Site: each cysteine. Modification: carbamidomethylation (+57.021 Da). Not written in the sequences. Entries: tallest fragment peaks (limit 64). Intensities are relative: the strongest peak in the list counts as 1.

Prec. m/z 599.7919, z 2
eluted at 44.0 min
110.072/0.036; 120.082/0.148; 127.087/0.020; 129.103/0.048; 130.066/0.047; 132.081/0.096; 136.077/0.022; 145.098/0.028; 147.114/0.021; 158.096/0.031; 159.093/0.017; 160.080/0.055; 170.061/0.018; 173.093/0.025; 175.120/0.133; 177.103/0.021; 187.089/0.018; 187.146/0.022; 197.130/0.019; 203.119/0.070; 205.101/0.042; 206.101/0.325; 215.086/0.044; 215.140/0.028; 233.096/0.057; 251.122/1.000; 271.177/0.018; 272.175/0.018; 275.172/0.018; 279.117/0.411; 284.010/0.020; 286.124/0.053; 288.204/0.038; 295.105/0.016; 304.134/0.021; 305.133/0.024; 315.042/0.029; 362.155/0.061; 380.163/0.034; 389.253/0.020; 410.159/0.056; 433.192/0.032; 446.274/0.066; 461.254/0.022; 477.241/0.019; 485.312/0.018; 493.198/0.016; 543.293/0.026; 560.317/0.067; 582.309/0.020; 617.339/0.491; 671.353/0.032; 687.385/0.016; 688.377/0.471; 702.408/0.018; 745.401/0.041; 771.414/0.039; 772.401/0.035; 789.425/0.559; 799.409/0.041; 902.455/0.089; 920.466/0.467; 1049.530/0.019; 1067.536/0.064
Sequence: MFMTAGNGTIR 99%
Elemental formula: C50H83N15O15S2 | Theoretical neutral mass: 1197.5634 Da | Share of listed intensity explained: 80% | Backbone bonds with an ion: 10 of 10 | Organism: Homo sapiens | Neutral mass: 1197.569 Da
Fragment assignments: 120.082 immonium F | 145.098 internal TA-CO | 173.093 internal TA | 175.120 y1 | 187.146 internal TI-CO | 197.130 internal TI-H2O | 205.101 internal MT-CO | 215.086 internal MT-H2O | 215.140 internal TI | 233.096 internal MT | 251.122 a2 | 271.177 y2-NH3 | 279.117 b2 | 286.124 internal MTA-H2O | 288.204 y2 | 304.134 internal MTA | 362.155 internal FMT-H2O | 380.163 internal FMT | 389.253 y3 | 410.159 b3 | 446.274 y4 | 493.198 b4-H2O | 543.293 y5-NH3 | 560.317 y5 | 617.339 y6 | 671.353 y7-NH3 | 688.377 y7 | 771.414 y8-H2O | 772.401 y8-NH3 | 789.425 y8 | 902.455 y9-H2O | 920.466 y9 | 1049.530 y10-H2O | 1067.536 y10

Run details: organism=Homo sapiens. The fragmentation method was HCD.